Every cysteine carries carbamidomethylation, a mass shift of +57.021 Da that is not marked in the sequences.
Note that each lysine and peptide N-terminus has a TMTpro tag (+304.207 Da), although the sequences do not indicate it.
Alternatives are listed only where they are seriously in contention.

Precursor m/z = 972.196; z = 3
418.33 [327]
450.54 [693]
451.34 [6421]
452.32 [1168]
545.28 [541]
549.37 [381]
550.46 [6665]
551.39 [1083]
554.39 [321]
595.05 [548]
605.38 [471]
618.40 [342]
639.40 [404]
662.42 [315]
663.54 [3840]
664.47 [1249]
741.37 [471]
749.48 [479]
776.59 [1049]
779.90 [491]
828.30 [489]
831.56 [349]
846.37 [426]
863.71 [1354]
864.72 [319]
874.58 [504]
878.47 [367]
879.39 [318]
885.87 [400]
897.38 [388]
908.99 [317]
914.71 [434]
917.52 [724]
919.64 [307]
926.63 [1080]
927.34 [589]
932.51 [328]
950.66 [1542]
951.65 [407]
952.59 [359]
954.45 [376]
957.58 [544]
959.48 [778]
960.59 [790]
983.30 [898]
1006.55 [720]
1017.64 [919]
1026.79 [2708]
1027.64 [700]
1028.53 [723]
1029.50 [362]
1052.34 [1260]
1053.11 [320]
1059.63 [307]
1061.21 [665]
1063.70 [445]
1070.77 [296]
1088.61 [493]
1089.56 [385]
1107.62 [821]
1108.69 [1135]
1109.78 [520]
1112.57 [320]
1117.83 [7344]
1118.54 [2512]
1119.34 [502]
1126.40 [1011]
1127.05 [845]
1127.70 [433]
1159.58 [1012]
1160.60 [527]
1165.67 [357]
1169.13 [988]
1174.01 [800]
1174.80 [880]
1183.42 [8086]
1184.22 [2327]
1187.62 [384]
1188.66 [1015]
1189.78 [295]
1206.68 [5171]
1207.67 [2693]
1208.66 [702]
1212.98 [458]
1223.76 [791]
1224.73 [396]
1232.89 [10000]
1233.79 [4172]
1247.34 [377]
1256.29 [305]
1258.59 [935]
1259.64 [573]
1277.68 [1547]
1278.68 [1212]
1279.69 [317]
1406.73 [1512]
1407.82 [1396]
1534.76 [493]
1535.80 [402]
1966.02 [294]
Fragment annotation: 451.34 [y1 +K], 550.46 [y2 +V], 663.54 [y3 +L], 776.59 [y4 +L], 863.71 [y5 +S], 950.66 [y6 +S], 1063.70 [y7 +L], 418.33 [b1 +L], 618.40 [b3 +AE], 749.48 [b4 +M], 878.47 [b5 +E], 1006.55 [b6 +Q], 1107.62 [b7 +T], 1206.68 [b8 +V], 1277.68 [b9 +A], 1406.73 [b10 +E], 1534.76 [b11 +Q], 926.63 [b14(2+) +DDS], 983.30 [b15(2+) +L], 1026.79 [b16(2+) +S], 1126.40 [b18(2+) +SL], 1183.42 [b19(2+) +L], 1232.89 [b20(2+) +V], 1188.66 [b8-H2O], 917.52 [b14-H2O(2+)], 1017.64 [b16-H2O(2+)], 1117.83 [b18-H2O(2+)], 1223.76 [b20-H2O(2+)], 452.32 [y1 M+1], 551.39 [y2 M+1], 664.47 [y3 M+1], 864.72 [y5 M+1], 951.65 [y6 M+1], 1189.78 [b8-H2O M+1], 1207.67 [b8 M+1], 1278.68 [b9 M+1], 1407.82 [b10 M+1], 1535.80 [b11 M+1]
Call: LAEMEQTVAEQDDSLSSLLVK - 0.99
Modifications: only the fixed ones
Elemental formula: C113[13C]14H214N26[15N]4O44S
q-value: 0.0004
From protein: Centrosomal protein of 290 kDa (CEP290, O15078)
Species: Homo sapiens
Order not shown by the fragments: A2-E3, D12-S14

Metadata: Sample organism: Homo sapiens. Digestion enzyme: trypsin. Fragmentation by CID; spectra measured on Orbitrap Fusion. The fragment scans are low resolution (about ±0.5 m/z).